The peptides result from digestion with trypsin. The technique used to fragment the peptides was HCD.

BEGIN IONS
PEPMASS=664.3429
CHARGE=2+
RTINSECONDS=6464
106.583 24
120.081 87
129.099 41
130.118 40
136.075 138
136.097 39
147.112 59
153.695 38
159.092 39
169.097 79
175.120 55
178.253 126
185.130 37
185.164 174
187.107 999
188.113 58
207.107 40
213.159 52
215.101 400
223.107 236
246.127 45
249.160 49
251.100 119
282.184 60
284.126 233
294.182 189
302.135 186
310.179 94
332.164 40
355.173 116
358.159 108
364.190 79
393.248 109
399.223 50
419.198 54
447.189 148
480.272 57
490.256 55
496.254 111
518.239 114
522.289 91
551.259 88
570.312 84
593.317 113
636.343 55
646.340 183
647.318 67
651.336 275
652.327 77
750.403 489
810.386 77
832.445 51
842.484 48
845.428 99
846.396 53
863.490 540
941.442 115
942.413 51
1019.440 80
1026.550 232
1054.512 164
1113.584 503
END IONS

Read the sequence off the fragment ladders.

Taking the precursor at m/z 664.3429 with its charge of 2+, we get a neutral mass of 1326.671 Da.

From a start of water plus a proton (19.018), the y ions read from the C-terminal end:
y1 147.112: +128.094 = K
y2 294.182: +147.070 = F
y3 393.248: +99.066 = V
y4 522.289: +129.041 = E
y5 651.336: +129.047 = E
y6 750.403: +99.067 = V
y7 863.490: +113.087 = L/I
y8 1026.550: +163.060 = Y
y9 1113.584: +87.034 = S
What remains between the final y ion and the whole peptide (MH+)? 214.09 = a mass that would fit D + V

Stepping through the b ions from the N-terminus, beginning from a proton (1.007):
b2 215.101: +214.094 = a mass that would fit D + V
b3 302.135: +87.034 = S

Result: <214.094>SYLVEEVFK, incomplete where a mass is shown. Leu and Ile weigh the same, so both are written L.

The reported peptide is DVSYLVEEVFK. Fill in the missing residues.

214.094 = DV (calculated 214.095)
Whole peptide: calculated 1326.671 Da, measured 1326.671.

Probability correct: 0.99
Annotated peaks:
187.107	a2
863.490	y7
1113.584	y9
750.403	y6
215.101	b2
651.336	y5
284.126	b3-18
1026.550	y8
294.182	y2
302.135	b3
185.164	int. LV-28
447.189	b4-18
136.075	immonium Y
393.248	y3
358.159	int. VEE
522.289	y4
120.081	immonium F
147.112	y1
188.113	a2 M+1
213.159	int. LV